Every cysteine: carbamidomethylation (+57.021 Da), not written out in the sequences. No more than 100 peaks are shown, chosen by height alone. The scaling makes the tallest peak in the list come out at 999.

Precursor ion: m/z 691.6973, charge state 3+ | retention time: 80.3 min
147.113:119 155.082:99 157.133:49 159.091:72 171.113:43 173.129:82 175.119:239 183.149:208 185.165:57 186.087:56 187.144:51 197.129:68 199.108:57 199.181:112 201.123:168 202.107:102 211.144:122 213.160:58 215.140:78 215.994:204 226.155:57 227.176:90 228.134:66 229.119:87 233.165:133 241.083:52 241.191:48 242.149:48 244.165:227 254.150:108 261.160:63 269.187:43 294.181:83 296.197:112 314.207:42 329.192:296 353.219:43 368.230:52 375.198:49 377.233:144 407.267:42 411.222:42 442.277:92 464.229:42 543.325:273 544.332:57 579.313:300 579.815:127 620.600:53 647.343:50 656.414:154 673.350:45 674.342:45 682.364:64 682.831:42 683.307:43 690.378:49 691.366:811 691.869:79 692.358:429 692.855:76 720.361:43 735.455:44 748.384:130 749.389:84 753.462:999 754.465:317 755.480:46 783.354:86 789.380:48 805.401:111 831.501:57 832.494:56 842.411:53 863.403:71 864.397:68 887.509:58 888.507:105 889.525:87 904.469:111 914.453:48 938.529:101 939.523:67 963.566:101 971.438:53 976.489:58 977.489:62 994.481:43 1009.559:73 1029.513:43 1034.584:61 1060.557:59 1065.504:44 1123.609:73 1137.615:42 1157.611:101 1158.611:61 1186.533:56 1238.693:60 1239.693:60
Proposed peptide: ISIVESCFGAAGQPLTIPGR
Posterior probability: 99%
Could also be: none
Mods: only the fixed ones | Elemental formula: C91H149N25O28S | Calculated mass: 2072.0725 Da | Precursor error: -1.2 ppm | Share of listed intensity explained: 30% | Cleavages seen: 10 of 19 | Protein match: Pleckstrin homology domain-containing family F member 2 (Plekhf2, Q91WB4) | Protein's organism: Mus musculus | Precursor neutral mass: 2072.070 Da | Order not fixed by the main ion series: I1-S2, V4-C7, F8-A11, G12-Q13, P18-G19
Annotated peaks: {"753.46": "y7", "754.47": "y7 M+1", "329.19": "y3", "543.33": "y5", "175.12": "y1", "201.12": "b2", "656.41": "y6", "377.23": "y7²⁺", "296.20": "b3-H2O", "938.53": "y9", "442.28": "y4", "173.13": "a2", "544.33": "y5 M+1", "368.23": "y7-H2O²⁺", "789.38": "b7", "735.46": "y7-H2O", "314.21": "b3"}

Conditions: The sample was obtained from Mus musculus. Sample conditions: strain: C57BL/6; material: jejunum enterocytes. Protease: trypsin. Frag. method: HCD.